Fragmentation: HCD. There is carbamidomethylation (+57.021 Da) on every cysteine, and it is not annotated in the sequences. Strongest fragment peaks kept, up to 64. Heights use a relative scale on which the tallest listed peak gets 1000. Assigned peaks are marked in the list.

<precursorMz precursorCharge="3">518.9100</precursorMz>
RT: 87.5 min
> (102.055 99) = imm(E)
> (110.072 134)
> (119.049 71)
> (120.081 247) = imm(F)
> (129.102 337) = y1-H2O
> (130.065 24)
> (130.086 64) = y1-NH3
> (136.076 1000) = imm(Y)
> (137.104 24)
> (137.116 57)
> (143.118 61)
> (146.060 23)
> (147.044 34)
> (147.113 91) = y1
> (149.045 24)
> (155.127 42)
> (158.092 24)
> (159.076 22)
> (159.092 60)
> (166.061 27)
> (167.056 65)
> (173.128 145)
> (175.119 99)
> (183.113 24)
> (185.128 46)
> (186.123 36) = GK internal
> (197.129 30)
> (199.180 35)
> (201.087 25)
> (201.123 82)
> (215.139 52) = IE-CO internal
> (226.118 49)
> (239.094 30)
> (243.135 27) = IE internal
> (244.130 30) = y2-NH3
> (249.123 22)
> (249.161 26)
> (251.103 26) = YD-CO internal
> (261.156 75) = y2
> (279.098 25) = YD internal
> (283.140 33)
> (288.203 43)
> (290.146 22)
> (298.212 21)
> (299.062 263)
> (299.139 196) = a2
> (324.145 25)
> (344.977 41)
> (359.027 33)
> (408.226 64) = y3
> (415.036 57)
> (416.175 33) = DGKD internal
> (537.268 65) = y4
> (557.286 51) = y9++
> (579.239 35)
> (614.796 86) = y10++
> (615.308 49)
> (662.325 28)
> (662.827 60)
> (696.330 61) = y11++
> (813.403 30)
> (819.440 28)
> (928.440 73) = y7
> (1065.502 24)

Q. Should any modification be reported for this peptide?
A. None to report.

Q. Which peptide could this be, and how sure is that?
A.
1) YYDGKDYIEFNK	confident

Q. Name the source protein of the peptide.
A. Zinc-alpha-2-glycoprotein (AZGP1, P25311), residues 138 to 149.

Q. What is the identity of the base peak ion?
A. mz=136.076; ion=imm(Y); description=the immonium ion of tyrosine

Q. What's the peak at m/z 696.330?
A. The ion observed at m/z 696.330 is y11++. It represents the last 11 residues (YDGKDYIEFNK), charge 2+.